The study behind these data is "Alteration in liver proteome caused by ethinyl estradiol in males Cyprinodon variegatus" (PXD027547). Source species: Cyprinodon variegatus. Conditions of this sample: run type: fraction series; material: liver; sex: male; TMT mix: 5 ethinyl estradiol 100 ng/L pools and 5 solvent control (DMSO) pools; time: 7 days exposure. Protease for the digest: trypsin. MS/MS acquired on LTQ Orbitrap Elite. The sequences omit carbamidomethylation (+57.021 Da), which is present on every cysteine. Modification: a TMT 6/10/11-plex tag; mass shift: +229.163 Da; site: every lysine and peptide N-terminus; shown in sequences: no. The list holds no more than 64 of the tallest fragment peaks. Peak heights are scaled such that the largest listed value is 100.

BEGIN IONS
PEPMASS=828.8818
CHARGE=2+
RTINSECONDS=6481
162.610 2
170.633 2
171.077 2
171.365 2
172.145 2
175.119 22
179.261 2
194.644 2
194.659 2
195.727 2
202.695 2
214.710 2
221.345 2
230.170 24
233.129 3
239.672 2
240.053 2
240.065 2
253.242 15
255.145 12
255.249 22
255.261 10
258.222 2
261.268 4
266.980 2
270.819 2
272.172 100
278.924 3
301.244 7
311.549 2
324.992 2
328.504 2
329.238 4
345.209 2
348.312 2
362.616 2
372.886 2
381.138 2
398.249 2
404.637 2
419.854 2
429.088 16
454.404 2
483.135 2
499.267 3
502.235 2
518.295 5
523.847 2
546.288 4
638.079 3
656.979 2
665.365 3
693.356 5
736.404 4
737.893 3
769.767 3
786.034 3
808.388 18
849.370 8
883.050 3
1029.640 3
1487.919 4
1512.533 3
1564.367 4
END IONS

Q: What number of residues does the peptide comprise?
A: Length: 12 residues.

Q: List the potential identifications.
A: VGCFDPYSDDPR [99%]

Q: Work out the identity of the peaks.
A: 175.119 y1; 230.170 whole tag; 255.145 y2-NH3; 272.172 y2; 301.244 a1; 329.238 b1; 502.235 y4; 518.295 a3; 546.288 b3; 665.365 a4; 693.356 b4; 808.388 b5; 849.370 y7

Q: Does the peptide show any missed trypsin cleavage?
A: No missed cleavages.